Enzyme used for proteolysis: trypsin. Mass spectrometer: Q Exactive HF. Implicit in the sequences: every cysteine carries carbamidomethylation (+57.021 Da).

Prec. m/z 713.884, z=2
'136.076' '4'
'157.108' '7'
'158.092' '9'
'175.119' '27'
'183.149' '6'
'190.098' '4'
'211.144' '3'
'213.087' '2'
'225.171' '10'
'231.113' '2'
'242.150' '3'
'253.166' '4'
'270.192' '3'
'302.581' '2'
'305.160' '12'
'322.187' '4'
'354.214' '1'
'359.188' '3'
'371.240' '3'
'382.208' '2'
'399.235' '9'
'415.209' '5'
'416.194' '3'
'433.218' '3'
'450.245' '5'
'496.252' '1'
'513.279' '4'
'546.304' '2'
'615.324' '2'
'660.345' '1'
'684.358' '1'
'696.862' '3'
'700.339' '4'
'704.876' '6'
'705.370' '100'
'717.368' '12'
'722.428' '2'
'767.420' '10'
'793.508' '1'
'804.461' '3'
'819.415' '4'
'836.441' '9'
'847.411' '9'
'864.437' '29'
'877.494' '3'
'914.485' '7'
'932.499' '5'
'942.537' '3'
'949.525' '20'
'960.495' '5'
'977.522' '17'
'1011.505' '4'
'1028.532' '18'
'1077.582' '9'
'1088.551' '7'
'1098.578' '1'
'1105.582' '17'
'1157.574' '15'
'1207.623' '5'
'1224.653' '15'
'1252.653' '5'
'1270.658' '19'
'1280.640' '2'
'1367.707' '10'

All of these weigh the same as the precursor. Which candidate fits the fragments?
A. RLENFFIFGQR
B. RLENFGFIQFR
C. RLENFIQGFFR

Best fit: B
Compare the matched b and y ions: 11 for A, 18 for B and 13 for C.

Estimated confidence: firm, 99%
Identified fragments:
| m/z | ion |
|---|---|
| 705.370 | precursor-NH3++ |
| 864.437 | b7+ |
| 175.119 | y1+ |
| 949.525 | a8+ |
| 1270.658 | y10+ |
| 1028.532 | y8+ |
| 1105.582 | b9+ |
| 977.522 | b8+ |
| 1157.574 | y9+ |
| 1224.653 | a10+ |
| 717.368 | b6+ |
| 305.160 | y2-NH3+ |
| 767.420 | y6+ |
| 847.411 | b7-NH3+ |
| 1077.582 | a9+ |
| 399.235 | b3+ |
| 836.441 | a7+ |
| 158.092 | y1-NH3+ |
| 157.108 | y1-H2O+ |
| 914.485 | y7+ |
| 1088.551 | b9-NH3+ |
| 704.876 | precursor-H2O++ |
| 1252.653 | b10+ |
| 960.495 | b8-NH3+ |
| 450.245 | y3+ |
| 513.279 | b4+ |
| 700.339 | b6-NH3+ |
| 253.166 | b2-NH3+ |
| 322.187 | y2+ |
| 1011.505 | y8-NH3+ |
| 433.218 | y3-NH3+ |
| 359.188 | b6++ |
| 371.240 | a3+ |
| 270.192 | b2+ |
| 242.150 | int(IQ) |
| 382.208 | b3-NH3+ |
| 546.304 | y4-NH3+ |
| 660.345 | b5+ |
| 496.252 | b4-NH3+ |